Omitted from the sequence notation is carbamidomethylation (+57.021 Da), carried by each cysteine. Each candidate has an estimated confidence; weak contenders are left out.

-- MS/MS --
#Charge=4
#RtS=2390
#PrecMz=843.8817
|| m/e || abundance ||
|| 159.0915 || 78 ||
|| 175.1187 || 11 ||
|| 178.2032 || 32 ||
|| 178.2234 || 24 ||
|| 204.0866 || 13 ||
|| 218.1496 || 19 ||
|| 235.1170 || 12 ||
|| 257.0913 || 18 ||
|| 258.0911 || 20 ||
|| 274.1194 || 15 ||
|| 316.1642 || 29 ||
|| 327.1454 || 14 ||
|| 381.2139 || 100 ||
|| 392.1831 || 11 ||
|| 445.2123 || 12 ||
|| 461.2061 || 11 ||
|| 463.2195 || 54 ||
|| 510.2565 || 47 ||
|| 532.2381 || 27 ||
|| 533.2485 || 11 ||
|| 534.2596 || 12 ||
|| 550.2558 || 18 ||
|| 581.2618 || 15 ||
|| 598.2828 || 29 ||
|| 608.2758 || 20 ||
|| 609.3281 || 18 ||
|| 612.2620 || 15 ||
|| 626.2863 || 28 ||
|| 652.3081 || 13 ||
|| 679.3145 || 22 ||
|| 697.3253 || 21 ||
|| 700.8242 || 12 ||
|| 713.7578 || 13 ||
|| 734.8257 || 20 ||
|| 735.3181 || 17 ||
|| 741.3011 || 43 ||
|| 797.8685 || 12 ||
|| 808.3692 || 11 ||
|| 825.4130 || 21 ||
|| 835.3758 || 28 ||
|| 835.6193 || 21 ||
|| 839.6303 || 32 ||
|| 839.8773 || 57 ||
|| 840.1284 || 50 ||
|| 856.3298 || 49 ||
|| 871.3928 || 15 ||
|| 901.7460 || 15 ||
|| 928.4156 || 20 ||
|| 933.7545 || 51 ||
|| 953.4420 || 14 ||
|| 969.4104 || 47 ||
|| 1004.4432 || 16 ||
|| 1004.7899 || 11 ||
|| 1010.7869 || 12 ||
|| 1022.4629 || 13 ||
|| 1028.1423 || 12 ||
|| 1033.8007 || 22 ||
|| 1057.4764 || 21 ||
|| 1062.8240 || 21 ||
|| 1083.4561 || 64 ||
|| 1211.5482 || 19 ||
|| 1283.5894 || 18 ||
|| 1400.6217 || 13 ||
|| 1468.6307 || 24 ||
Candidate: WSAQTPHTHNRTPENFPCKNLDENYCR [highly likely]
Mods: only the fixed ones
Monoisotopic mass: 3371.4949 Da
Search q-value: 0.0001
From protein: Plasminogen (PLG, P12545)
Protein positions: 299-325
Species: Macaca mulatta
Observed mass: 3371.498 Da
Order taken from the database: A3-T5, P6-H7, T8-F16, P17-C18, N24-C26
Annotated peaks: [(159.0915, "imm. W"), (175.1187, "y1"), (274.1194, "b2"), (327.1454, "b3-H2O"), (612.2620, "y4"), (700.8242, "b12-NH3 2+"), (734.8257, "y11 2+"), (741.3011, "y5"), (808.3692, "b7"), (839.6303, "precursor-NH3 4+"), (839.8773, "precursor-NH3 4+ M+1"), (840.1284, "precursor-NH3 4+ M+2"), (856.3298, "y6"), (933.7545, "y22 3+"), (969.4104, "y7"), (1033.8007, "y25 3+"), (1062.8240, "y26 3+"), (1083.4561, "y8"), (1211.5482, "y9"), (1468.6307, "y11")]

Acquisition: Organism: Macaca mulatta. Sample details: material: depleted plasma; health: cortical injury of primary motor cortex; time: 14 days after injury (before second infusion). Digest: trypsin. Acquisition details: instrument Orbitrap Fusion Lumos, fragmentation HCD.